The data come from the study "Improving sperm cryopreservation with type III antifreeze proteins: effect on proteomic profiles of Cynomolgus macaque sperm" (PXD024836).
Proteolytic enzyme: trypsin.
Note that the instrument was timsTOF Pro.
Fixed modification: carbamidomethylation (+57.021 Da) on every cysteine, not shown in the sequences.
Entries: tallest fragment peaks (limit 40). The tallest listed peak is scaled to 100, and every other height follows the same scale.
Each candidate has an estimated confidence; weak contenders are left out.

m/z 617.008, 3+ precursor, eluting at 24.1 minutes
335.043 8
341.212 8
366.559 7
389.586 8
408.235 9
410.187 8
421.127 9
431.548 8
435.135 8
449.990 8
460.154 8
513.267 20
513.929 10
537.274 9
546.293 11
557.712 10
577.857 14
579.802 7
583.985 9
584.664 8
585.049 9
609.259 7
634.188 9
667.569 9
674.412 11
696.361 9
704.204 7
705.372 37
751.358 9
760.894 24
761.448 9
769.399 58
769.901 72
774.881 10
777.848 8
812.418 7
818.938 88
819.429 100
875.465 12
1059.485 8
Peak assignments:
| m/z | ion |
|---|---|
| 674.412 | y6 |
| 761.448 | y7 +S |
| 705.372 | y12++ |
| 769.399 | y13++ +Q |
| 513.267 | y13+++ |
| 818.938 | y14++ +V |
| 546.293 | y14+++ |
| 875.465 | y15++ +L |
| 583.985 | y15+++ |
| 696.361 | y12-H2O++ |
| 760.894 | y13-NH3++ |
| 579.802 | b10-NH3++ |
| 769.901 | y13++ M+1 |
Best match: VLVQEERPHSLSSLVR, probability 90%
Formula: C80H137N25O25
Theoretical neutral mass: 1848.0217 Da
Matched intensity: 53%
Backbone bonds with an ion: 6 of 15
Measured neutral mass: 1848.002 Da
Residues the ladder does not order: E5-H9, L11-R16